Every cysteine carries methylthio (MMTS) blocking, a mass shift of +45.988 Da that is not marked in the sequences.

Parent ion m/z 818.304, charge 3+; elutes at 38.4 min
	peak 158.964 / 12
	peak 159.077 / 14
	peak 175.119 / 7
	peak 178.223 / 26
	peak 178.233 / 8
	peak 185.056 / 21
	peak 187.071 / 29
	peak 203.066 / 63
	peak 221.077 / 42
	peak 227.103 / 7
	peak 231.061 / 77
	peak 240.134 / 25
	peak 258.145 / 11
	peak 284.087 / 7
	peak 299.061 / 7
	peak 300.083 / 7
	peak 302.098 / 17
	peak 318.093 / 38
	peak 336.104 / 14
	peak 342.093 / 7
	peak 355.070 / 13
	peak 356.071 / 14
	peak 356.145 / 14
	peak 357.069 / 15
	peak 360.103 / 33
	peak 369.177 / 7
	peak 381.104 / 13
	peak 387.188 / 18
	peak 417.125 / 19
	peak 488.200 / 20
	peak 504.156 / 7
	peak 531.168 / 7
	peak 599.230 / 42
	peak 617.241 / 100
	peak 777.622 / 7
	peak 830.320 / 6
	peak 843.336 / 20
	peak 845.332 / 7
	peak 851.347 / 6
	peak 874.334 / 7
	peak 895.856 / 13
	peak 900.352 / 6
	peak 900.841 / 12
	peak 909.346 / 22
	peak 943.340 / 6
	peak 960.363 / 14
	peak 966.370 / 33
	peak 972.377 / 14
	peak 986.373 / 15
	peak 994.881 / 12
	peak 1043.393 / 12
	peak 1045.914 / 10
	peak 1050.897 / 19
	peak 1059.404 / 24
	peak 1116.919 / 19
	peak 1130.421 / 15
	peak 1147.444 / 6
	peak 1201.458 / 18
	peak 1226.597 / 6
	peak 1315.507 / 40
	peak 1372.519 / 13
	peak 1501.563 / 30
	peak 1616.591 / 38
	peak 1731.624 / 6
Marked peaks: y(2) +DS at 221.077, y(3) +D at 336.104, b(2) +DD at 231.061, b(3) +E at 360.103, b(4) +K at 488.200, b(5) +E at 617.241, b(7) +PE at 843.336, b(8) +E at 972.377, b(14)^2+ at 830.320, b(16)^2+ +SA at 909.346, b(17)^2+ +N at 966.370, b(18)^2+ +G at 994.881, b(19)^2+ +E at 1059.404, b(20)^2+ +D at 1116.919, y(3)-18 at 318.093, y(5)-18 at 504.156, b(3)-18 at 342.093, b(5)-18 at 599.230, b(16)-18^2+ at 900.352, b(16)-17^2+ at 900.841, b(18)-17^2+ at 986.373, b(19)-17^2+ at 1050.897, a(2) at 203.066, internal SA at 159.077, internal EG at 187.071, internal EP at 227.103, internal EK-18 at 240.134, internal EK at 258.145, internal GED-18 at 284.087, internal GED at 302.098, internal EPE at 356.145, internal EKE-18 at 369.177, internal EKE at 387.188, internal GEDD at 417.125
Best candidate: DDEKEPEEGEDDRDSANGEDDS
Certainty: 0.99
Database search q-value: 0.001
Organism: Mus musculus
Stretches of unproven order: P6-E7, G9-D14, S15-A16, D21-S22

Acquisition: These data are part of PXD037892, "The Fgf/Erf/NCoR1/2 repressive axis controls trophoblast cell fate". The analysed material came from Mus musculus. Anti-FLAG M2 co-immunoprecipitation from nuclear extracts of Tbl1x-3xFlag trophoblast stem cells; on-bead trypsin/LysC digestion; nano RSLC coupled to Orbitrap Fusion Lumos or Q Exactive HF. The sample: strain: TSGFP trophoblast stem cell line; material: trophoblast stem cells; genotype: Tbl1x-3xFlag overexpression; treatment: PD0325901; dose: 3 µM; extract: anti-FLAG co-immunoprecipitation of nuclear extract, on-bead digest; method: Orbitrap Fusion Lumos. The sample was digested using trypsin. Fragmentation was done with HCD.